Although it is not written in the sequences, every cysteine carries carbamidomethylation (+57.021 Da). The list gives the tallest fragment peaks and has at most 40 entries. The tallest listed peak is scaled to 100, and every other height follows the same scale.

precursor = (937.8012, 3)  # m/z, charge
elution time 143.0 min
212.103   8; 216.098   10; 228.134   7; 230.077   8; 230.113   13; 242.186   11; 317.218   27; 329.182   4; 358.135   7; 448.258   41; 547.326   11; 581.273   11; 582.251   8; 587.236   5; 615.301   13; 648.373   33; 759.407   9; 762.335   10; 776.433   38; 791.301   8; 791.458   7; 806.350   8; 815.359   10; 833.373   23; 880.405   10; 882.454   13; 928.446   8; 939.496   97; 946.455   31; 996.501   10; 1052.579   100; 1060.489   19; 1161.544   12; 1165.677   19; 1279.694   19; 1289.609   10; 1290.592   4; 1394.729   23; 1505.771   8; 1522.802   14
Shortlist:
* LKEEDM[+15.9949]ALNTQQDNILYQTVMGLK (prob. 99%)
Explained intensity: 95%
Bonds covered: 18 of 23
From protein: Serine/threonine-protein kinase RIO1 (Riok1, Q922Q2)
Order not fixed by the main ion series: L1-K2, E3-D5, G22-K24
Peak identities:
212.103   8 int TQ-H2O; 216.098   10 int NT; 228.134   7 int LN; 230.077   8 int DN; 230.113   13 int TQ; 242.186   11 b2; 317.218   27 y3; 329.182   4 int LNT; 358.135   7 int QDN; 448.258   41 y4; 547.326   11 y5; 581.273   11 b10^2; 582.251   8 n/a; 587.236   5 n/a; 615.301   13 b5; 648.373   33 y6; 759.407   9 y7-NH3; 762.335   10 b6; 776.433   38 y7; 791.301   8 n/a; 791.458   7 n/a; 806.350   8 n/a; 815.359   10 b7-H2O; 833.373   23 b7; 880.405   10 b15^2; 882.454   13 b8-CH4SO; 928.446   8 b8-H2O; 939.496   97 y8; 946.455   31 b8; 996.501   10 b9-CH4SO; 1052.579   100 y9; 1060.489   19 b9; 1161.544   12 b10; 1165.677   19 y10; 1279.694   19 y11; 1289.609   10 b11; 1290.592   4 n/a; 1394.729   23 y12; 1505.771   8 y13-NH3; 1522.802   14 y13

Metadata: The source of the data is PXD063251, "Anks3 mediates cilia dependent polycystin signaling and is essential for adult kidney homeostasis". Species sampled: Mus musculus. Proteins were cut into peptides with trypsin. MS/MS acquired on Q Exactive Plus.